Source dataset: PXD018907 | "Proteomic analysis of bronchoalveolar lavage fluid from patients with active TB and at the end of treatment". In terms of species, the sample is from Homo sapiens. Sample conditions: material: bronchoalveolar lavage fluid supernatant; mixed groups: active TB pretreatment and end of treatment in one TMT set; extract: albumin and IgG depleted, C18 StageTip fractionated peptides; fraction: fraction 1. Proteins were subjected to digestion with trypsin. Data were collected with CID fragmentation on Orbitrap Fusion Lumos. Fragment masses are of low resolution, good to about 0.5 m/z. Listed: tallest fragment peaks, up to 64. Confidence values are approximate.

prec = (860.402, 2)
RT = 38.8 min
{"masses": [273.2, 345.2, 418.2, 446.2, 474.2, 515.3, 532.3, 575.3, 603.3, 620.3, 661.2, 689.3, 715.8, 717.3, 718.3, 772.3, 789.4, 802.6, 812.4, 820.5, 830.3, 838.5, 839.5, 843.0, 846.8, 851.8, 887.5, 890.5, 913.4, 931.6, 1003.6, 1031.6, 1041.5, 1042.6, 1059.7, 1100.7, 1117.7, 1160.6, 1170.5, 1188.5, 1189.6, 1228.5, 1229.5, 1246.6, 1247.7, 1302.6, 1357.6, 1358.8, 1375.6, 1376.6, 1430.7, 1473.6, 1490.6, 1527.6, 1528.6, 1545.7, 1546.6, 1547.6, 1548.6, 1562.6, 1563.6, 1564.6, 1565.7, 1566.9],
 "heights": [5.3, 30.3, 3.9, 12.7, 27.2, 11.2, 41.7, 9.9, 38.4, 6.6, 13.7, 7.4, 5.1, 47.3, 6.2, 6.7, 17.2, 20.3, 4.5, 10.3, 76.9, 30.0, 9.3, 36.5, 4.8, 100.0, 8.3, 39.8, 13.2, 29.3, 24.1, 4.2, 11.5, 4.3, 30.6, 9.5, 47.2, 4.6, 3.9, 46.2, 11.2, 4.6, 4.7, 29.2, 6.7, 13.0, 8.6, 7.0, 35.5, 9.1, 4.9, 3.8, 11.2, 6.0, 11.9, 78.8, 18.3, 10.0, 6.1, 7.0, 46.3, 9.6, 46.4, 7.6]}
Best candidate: (tmt)-DEENLTQENQDR
Confidence: 0.99
Matched intensity: 78%; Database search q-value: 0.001; Protein match: Alpha-1-antichymotrypsin (SERPINA3, P01011); Position in protein: 30-41; Species: Homo sapiens
What each peak is: 273.2 -> y2-NH3, 345.2 -> b1, 418.2 -> y3, 446.2 -> a2, 474.2 -> b2, 515.3 -> y4-NH3, 532.3 -> y4, 575.3 -> a3, 603.3 -> b3, 661.2 -> y5, 689.3 -> a4, 717.3 -> b4, 718.3 -> b4 isotope, 772.3 -> y6-NH3, 789.4 -> y6, 802.6 -> a5, 812.4 -> b5-H2O, 830.3 -> b5, 851.8 -> parent-H2O++, 890.5 -> y7, 913.4 -> b6-H2O, 931.6 -> b6, 1003.6 -> y8, 1031.6 -> a7, 1041.5 -> b7-H2O, 1059.7 -> b7, 1117.7 -> y9, 1160.6 -> a8, 1170.5 -> b8-H2O, 1188.5 -> b8, 1189.6 -> b8 isotope, 1228.5 -> y10-H2O, 1229.5 -> y10-NH3, 1246.6 -> y10, 1247.7 -> y10 isotope, 1302.6 -> b9, 1357.6 -> y11-H2O, 1358.8 -> y11-H2O isotope, 1375.6 -> y11, 1376.6 -> y11 isotope, 1430.7 -> b10, 1527.6 -> b11-H2O, 1528.6 -> b11-NH3, 1545.7 -> b11, 1546.6 -> b11 isotope